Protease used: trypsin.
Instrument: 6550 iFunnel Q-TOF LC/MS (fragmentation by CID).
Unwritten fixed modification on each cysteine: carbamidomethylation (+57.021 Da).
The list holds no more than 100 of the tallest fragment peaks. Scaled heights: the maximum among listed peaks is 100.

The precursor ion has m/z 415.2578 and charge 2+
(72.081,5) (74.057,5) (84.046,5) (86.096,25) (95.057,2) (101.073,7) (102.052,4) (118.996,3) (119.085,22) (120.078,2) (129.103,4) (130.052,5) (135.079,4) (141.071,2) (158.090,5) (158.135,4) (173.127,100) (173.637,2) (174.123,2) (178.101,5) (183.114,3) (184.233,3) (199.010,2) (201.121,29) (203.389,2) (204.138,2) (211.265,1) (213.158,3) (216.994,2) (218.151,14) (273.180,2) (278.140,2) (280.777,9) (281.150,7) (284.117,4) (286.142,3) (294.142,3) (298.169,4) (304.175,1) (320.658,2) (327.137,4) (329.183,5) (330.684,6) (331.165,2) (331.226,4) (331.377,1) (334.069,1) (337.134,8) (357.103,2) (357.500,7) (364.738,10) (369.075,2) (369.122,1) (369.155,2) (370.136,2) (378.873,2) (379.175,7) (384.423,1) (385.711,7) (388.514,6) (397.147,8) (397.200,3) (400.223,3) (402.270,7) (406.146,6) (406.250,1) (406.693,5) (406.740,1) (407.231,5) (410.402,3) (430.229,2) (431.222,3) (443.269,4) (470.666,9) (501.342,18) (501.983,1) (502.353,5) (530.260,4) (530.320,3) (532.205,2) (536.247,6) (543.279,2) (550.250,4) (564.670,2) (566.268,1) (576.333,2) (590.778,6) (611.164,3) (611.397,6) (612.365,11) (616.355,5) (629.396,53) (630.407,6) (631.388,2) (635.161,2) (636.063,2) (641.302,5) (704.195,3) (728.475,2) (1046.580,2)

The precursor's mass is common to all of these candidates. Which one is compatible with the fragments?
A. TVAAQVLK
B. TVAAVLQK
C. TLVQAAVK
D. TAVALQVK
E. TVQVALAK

Best fit: E
Matched ions (b and y): 4 for A, 4 for B, 2 for C, 2 for D and 9 for E.

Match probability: 90%
Explained peaks: y2 (218.15) | y4 (402.27) | y5 (501.34) | y6 (629.40) | y7 (728.48) | y7²⁺ (364.74) | b2 (201.12) | b3 (329.18) | b6 (612.37) | y1-H2O (129.10) | b2-H2O (183.11) | a2 (173.13) | parent-H2O²⁺ (406.25) | parent-NH3²⁺ (406.74) | imm V (72.08) | imm Q-NH3 (84.05) | imm L/I (86.10) | imm Q (101.07)